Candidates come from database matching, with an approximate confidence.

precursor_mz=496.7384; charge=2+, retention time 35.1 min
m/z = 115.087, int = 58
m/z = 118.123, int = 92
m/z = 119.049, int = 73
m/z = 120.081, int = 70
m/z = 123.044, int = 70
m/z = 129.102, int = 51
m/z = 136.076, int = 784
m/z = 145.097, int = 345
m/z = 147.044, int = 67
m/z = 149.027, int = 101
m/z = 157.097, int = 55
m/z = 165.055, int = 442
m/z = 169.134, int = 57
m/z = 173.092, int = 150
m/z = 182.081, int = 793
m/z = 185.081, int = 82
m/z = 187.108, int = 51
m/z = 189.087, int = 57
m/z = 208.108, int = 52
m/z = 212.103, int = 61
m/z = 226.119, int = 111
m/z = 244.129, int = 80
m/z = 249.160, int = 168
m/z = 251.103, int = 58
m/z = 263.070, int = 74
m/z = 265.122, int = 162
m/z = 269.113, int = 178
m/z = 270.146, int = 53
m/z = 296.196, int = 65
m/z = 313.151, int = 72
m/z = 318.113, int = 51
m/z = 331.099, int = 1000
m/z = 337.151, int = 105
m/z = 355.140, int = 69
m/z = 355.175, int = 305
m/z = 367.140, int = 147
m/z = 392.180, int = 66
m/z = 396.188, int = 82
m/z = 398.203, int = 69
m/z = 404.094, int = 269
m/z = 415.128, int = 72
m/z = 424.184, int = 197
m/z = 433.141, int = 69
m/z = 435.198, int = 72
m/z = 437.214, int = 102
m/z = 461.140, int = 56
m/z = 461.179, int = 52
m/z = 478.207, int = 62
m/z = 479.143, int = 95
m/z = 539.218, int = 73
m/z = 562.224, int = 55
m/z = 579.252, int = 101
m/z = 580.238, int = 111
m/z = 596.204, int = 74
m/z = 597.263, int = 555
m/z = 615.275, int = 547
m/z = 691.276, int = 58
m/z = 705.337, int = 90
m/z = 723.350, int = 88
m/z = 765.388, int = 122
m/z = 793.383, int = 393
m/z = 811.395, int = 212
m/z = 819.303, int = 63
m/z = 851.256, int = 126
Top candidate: QPQSSSPVY - 0.90
PTMs: none
Elemental formula: C43H65N11O16
Error: +1.2 ppm
Explained intensity: 38%
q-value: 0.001
Stretches of unproven order: Q1-P2, Q3-S6, P7-V8
Labelled peaks:
m/z = 115.087, int = 58, assignment = none
m/z = 118.123, int = 92, assignment = none
m/z = 119.049, int = 73, assignment = none
m/z = 120.081, int = 70, assignment = none
m/z = 123.044, int = 70, assignment = none
m/z = 129.102, int = 51, assignment = none
m/z = 136.076, int = 784, assignment = imm. Y
m/z = 145.097, int = 345, assignment = none
m/z = 147.044, int = 67, assignment = none
m/z = 149.027, int = 101, assignment = none
m/z = 157.097, int = 55, assignment = none
m/z = 165.055, int = 442, assignment = none
m/z = 169.134, int = 57, assignment = none
m/z = 173.092, int = 150, assignment = none
m/z = 182.081, int = 793, assignment = y1
m/z = 185.081, int = 82, assignment = none
m/z = 187.108, int = 51, assignment = none
m/z = 189.087, int = 57, assignment = none
m/z = 208.108, int = 52, assignment = b2-H2O
m/z = 212.103, int = 61, assignment = none
m/z = 226.119, int = 111, assignment = b2
m/z = 244.129, int = 80, assignment = none
m/z = 249.160, int = 168, assignment = none
m/z = 251.103, int = 58, assignment = none
m/z = 263.070, int = 74, assignment = none
m/z = 265.122, int = 162, assignment = none
m/z = 269.113, int = 178, assignment = none
m/z = 270.146, int = 53, assignment = none
m/z = 296.196, int = 65, assignment = none
m/z = 313.151, int = 72, assignment = PQS internal
m/z = 318.113, int = 51, assignment = none
m/z = 331.099, int = 1000, assignment = none
m/z = 337.151, int = 105, assignment = b3-NH3
m/z = 355.140, int = 69, assignment = none
m/z = 355.175, int = 305, assignment = none
m/z = 367.140, int = 147, assignment = none
m/z = 392.180, int = 66, assignment = none
m/z = 396.188, int = 82, assignment = none
m/z = 398.203, int = 69, assignment = none
m/z = 404.094, int = 269, assignment = none
m/z = 415.128, int = 72, assignment = none
m/z = 424.184, int = 197, assignment = b4-NH3
m/z = 433.141, int = 69, assignment = none
m/z = 435.198, int = 72, assignment = none
m/z = 437.214, int = 102, assignment = none
m/z = 461.140, int = 56, assignment = none
m/z = 461.179, int = 52, assignment = none
m/z = 478.207, int = 62, assignment = none
m/z = 479.143, int = 95, assignment = none
m/z = 539.218, int = 73, assignment = none
m/z = 562.224, int = 55, assignment = none
m/z = 579.252, int = 101, assignment = none
m/z = 580.238, int = 111, assignment = none
m/z = 596.204, int = 74, assignment = none
m/z = 597.263, int = 555, assignment = b6-H2O
m/z = 615.275, int = 547, assignment = b6
m/z = 691.276, int = 58, assignment = none
m/z = 705.337, int = 90, assignment = none
m/z = 723.350, int = 88, assignment = none
m/z = 765.388, int = 122, assignment = none
m/z = 793.383, int = 393, assignment = b8-H2O
m/z = 811.395, int = 212, assignment = b8
m/z = 819.303, int = 63, assignment = none
m/z = 851.256, int = 126, assignment = none

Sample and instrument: organism=Homo sapiens. Which protease was used? None; the peptides were measured undigested. Instrument = Orbitrap Ascend.